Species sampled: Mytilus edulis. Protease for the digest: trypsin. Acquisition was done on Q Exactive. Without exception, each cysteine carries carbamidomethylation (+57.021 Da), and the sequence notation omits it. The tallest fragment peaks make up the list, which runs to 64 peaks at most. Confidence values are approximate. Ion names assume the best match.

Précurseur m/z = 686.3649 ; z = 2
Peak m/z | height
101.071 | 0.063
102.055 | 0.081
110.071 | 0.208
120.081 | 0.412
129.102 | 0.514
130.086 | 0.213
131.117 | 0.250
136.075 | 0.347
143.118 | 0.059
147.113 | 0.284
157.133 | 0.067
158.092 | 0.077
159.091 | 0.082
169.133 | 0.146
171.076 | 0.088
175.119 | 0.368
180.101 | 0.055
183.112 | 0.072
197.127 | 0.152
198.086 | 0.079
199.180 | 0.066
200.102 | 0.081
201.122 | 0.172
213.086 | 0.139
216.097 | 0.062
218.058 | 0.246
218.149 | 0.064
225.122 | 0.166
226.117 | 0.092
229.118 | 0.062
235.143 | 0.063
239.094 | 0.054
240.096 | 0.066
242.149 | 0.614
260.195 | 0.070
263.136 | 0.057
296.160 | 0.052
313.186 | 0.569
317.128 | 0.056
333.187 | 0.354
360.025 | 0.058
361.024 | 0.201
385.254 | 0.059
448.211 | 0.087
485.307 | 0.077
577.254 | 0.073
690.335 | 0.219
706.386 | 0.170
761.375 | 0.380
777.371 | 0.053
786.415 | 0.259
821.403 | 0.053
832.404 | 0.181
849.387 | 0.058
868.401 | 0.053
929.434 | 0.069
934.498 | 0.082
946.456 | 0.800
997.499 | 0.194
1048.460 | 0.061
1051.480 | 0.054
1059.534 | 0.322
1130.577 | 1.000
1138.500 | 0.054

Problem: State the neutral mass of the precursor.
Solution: Evaluating 2 × (m/z − 1.00728) gives 1370.715 Da.

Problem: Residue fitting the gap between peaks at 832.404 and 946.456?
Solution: The match is asparagine (N): gap 114.052, residue mass 114.043.

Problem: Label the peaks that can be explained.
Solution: 175.119 -> y1 +R; 333.187 -> y3 +AS; 448.211 -> y4 +D; 577.254 -> y5 +E; 690.335 -> y6 +L; 761.375 -> y7 +A; 832.404 -> y8 +A; 946.456 -> y9 +N; 1059.534 -> y10 +I; 1130.577 -> y11 +A; 242.149 -> b2 +IQ; 313.186 -> b3 +A; 158.092 -> y1-17; 929.434 -> y9-17; 225.122 -> b2-17; 296.160 -> b3-17; 200.102 -> internal QA; 101.071 -> immonium Q; 102.055 -> immonium E

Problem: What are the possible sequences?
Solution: {"IQAINAALEDASR": "99%"}

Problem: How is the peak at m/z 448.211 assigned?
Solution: m/z 448.211 is labelled y4, which refers to the last 4 residues (DASR), charge 1+.

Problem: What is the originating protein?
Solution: Uncharacterized protein (MEDL_23729, A0A8S3RTI5), residues 299 to 311.

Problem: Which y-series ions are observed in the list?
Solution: y1, y3, y4, y5, y6, y7, y8, y9, y10 and y11.

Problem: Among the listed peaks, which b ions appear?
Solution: b2 and b3.